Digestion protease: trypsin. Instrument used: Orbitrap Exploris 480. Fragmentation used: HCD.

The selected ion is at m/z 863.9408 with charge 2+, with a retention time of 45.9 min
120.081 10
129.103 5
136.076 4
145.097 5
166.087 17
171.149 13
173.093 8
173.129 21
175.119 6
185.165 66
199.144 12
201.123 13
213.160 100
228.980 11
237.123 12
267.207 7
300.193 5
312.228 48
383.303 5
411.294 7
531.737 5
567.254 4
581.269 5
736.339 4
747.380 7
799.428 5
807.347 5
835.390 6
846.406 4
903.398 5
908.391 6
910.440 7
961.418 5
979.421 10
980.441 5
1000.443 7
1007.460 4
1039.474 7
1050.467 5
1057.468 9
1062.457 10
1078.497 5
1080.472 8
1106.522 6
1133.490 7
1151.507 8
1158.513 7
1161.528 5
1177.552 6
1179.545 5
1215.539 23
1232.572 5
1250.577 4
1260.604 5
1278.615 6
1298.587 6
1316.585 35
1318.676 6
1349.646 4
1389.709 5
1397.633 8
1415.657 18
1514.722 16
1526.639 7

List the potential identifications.
IVVVTGTGPHGQGDATAF [99%]

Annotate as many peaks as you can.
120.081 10 imm. F
129.103 5 unassigned
136.076 4 unassigned
145.097 5 int. AT-CO
166.087 17 y(1)
171.149 13 int. VV-CO
173.093 8 int. AT
173.129 21 int. VT-CO
175.119 6 unassigned
185.165 66 a(2)
199.144 12 int. VV
201.123 13 int. VT
213.160 100 b(2)
228.980 11 unassigned
237.123 12 y(2)
267.207 7 unassigned
300.193 5 int. VVT
312.228 48 b(3)
383.303 5 a(4)
411.294 7 b(4)
531.737 5 unassigned
567.254 4 unassigned
581.269 5 unassigned
736.339 4 unassigned
747.380 7 unassigned
799.428 5 unassigned
807.347 5 unassigned
835.390 6 unassigned
846.406 4 unassigned
903.398 5 y(9)
908.391 6 unassigned
910.440 7 unassigned
961.418 5 unassigned
979.421 10 unassigned
980.441 5 unassigned
1000.443 7 y(10)
1007.460 4 unassigned
1039.474 7 unassigned
1050.467 5 unassigned
1057.468 9 y(11)
1062.457 10 unassigned
1078.497 5 unassigned
1080.472 8 unassigned
1106.522 6 unassigned
1133.490 7 unassigned
1151.507 8 unassigned
1158.513 7 y(12)
1161.528 5 unassigned
1177.552 6 unassigned
1179.545 5 unassigned
1215.539 23 y(13)
1232.572 5 unassigned
1250.577 4 unassigned
1260.604 5 unassigned
1278.615 6 unassigned
1298.587 6 unassigned
1316.585 35 y(14)
1318.676 6 b(14)
1349.646 4 unassigned
1389.709 5 b(15)
1397.633 8 y(15)-H2O
1415.657 18 y(15)
1514.722 16 y(16)
1526.639 7 unassigned

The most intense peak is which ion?
The ion b(2) accounts for m/z 213.160: the first 2 residues (IV), charge 1+.

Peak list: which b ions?
b2, b3, b4, b14 and b15.

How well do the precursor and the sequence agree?
A theoretical m/z of 863.9416 puts the error at -0.9 ppm.